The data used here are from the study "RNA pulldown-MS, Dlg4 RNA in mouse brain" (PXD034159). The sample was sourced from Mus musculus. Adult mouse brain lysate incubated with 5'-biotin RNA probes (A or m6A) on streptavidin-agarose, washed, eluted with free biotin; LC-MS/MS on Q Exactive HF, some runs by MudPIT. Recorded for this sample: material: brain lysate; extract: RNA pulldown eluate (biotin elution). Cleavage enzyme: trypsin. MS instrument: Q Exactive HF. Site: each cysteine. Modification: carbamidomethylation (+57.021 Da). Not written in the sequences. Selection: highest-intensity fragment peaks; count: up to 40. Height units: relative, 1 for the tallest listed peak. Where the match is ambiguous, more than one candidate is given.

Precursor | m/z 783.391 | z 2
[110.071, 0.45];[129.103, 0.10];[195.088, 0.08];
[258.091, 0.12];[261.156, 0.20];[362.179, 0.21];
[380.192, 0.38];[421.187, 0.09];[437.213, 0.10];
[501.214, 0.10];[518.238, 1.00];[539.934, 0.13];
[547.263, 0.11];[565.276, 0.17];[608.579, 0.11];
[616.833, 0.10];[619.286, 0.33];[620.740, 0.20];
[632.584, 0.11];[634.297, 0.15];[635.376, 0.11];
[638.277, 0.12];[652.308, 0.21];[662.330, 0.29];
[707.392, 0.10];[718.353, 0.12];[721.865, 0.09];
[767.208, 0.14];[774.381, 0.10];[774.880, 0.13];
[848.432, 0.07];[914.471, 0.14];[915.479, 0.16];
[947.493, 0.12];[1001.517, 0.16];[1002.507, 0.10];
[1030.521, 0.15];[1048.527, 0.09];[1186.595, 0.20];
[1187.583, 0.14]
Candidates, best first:
#1 ELHGQSPVVTPCNK - confident
Monoisotopic mass: 1564.7668 Da
Explained intensity: 79%
Backbone bonds with an ion: 10 of 13
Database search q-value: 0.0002
Protein: Cleavage and polyadenylation specificity factor subunit 6 (Cpsf6, Q6NVF9)
Protein's organism: Mus musculus
Measured neutral mass: 1564.767 Da
Matched peaks: 518.238 is y4; 110.071 is imm(H); 380.192 is b3; 619.286 is y5; 662.330 is y12 2+; 362.179 is b3-H2O; 652.308 is b6; 261.156 is y2; 1186.595 is y11; 565.276 is b5; 1001.517 is y9; 915.479 is y8 isotope; 634.297 is b6-H2O; 1030.521 is b10-H2O; 914.471 is y8; 774.880 is precursor-NH3 2+; 947.493 is b9; 258.091 is internal PC; 718.353 is y6; 547.263 is b5-H2O; 129.103 is y1-H2O; 437.213 is b4; 774.381 is precursor-H2O 2+; 501.214 is y4-NH3; 1048.527 is b10; 421.187 is y3; 195.088 is internal HG; 848.432 is b8